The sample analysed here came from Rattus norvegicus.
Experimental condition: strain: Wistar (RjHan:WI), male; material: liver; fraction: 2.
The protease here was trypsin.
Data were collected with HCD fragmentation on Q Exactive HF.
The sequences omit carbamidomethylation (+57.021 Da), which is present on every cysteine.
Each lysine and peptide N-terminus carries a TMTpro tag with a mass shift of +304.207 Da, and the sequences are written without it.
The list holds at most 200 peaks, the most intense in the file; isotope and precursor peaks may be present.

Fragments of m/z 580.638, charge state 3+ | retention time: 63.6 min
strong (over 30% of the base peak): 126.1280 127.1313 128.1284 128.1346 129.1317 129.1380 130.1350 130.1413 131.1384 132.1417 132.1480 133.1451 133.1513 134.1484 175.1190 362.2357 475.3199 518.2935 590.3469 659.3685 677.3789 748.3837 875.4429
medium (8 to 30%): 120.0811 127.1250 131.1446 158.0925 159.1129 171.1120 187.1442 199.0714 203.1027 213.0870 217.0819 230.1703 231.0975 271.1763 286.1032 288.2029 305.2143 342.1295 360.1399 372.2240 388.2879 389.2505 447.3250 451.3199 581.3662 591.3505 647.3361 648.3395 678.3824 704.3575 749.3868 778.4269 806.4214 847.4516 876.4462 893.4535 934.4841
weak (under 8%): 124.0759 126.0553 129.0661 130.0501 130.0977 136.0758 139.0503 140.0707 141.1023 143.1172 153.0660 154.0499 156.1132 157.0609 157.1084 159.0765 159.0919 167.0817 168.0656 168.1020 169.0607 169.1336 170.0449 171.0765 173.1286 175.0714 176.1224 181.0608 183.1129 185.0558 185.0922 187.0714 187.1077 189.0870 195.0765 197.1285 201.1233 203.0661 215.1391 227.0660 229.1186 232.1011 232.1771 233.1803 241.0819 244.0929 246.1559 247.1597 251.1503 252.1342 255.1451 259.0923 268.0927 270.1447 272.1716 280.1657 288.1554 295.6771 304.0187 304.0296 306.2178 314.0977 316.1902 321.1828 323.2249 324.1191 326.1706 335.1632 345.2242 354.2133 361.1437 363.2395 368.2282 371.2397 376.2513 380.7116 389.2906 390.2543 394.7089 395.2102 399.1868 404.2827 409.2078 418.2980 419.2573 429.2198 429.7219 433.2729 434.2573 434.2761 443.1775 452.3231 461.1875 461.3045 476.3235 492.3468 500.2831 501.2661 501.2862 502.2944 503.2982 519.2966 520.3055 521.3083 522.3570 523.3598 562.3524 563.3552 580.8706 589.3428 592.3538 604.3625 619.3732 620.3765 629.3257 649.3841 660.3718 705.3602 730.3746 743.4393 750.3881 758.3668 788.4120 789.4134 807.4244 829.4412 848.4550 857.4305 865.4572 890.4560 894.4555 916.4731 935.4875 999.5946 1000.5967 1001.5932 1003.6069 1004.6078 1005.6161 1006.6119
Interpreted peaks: 175.1190 = y1 +R; 288.2029 = y2 +L; 389.2505 = y3 +T; 518.2935 = y4 +E; 647.3361 = y5 +E; 748.3837 = y6 +T; 847.4516 = y7 +V; 934.4841 = y8 +S; 362.2357 = b1 +G; 475.3199 = b2 +L; 590.3469 = b3 +N(deam); 677.3789 = b4 +S; 806.4214 = b5 +E; 893.4535 = b6 +S; 157.1084 = y1-H2O; 158.0925 = y1-NH3; 271.1763 = y2-NH3; 371.2397 = y3-H2O; 372.2240 = y3-NH3; 500.2831 = y4-H2O; 501.2661 = y4-NH3; 629.3257 = y5-H2O; 730.3746 = y6-H2O; 829.4412 = y7-H2O; 916.4731 = y8-H2O; 659.3685 = b4-H2O; 788.4120 = b5-H2O; 875.4429 = b6-H2O; 447.3250 = a2; 562.3524 = a3; 649.3841 = a4; 778.4269 = a5; 865.4572 = a6; 159.1129 = int. SV-CO; 173.1286 = int. VT-CO; 175.0714 = int. N(deam)S-CO; 183.1129 = int. VT-H2O; 185.0558 = int. N(deam)S-H2O; 187.1077 = int. SV; 187.1442 = int. TL-CO; 189.0870 = int. SE-CO; 197.1285 = int. TL-H2O; 199.0714 = int. SE-H2O; 201.1233 = int. VT; 203.0661 = int. N(deam)S; 203.1027 = int. TE-CO; 213.0870 = int. TE-H2O; 215.1391 = int. TL; 217.0819 = int. SE; 229.1186 = int. LN(deam); 231.0975 = int. TE; 241.0819 = int. EE-H2O; 259.0923 = int. EE; 270.1447 = int. SVT-H2O; 288.1554 = int. SVT; 342.1295 = int. TEE-H2O; 360.1399 = int. TEE; 461.1875 = int. TEET; 305.2143 = whole tag; 126.1280 = reporter; 127.1250 = reporter; 127.1313 = reporter; 128.1284 = reporter; 128.1346 = reporter; 129.1317 = reporter; 129.1380 = reporter; 130.1350 = reporter; 130.1413 = reporter; 131.1384 = reporter; 131.1446 = reporter; 132.1417 = reporter; 132.1480 = reporter; 133.1451 = reporter; 133.1513 = reporter; 134.1484 = reporter; 176.1224 = y1 iso1; 232.1011 = int. TE iso1; 306.2178 = whole tag iso1; 361.1437 = int. TEE iso1; 363.2395 = b1 iso1; 390.2543 = y3 iso1; 476.3235 = b2 iso1; 501.2862 = y4-H2O iso1; 519.2966 = y4 iso1; 591.3505 = b3 iso1; 592.3538 = b3 iso2; 648.3395 = y5 iso1; 660.3718 = b4-H2O iso1; 678.3824 = b4 iso1; 749.3868 = y6 iso1; 750.3881 = y6 iso2; 789.4134 = b5-H2O iso1; 807.4244 = b5 iso1; 848.4550 = y7 iso1; 876.4462 = b6-H2O iso1; 894.4555 = b6 iso1; 935.4875 = y8 iso1
Peptide: GLN(deam)SESVTEETLR
Confidence: 0.99
PTMs: deamidation on N3
Chemical formula: C66[13C]7H123N17[15N]2O29
Calculated mass: 1738.8910 Da
Explained intensity: 82%
Cleavages seen: 12 of 12
Protein match: Carbamoyl-phosphate synthase [ammonia], mitochondrial (Cps1, P07756)
Position in protein: 893-905
Neutral mass: 1738.892 Da
Order taken from the database: none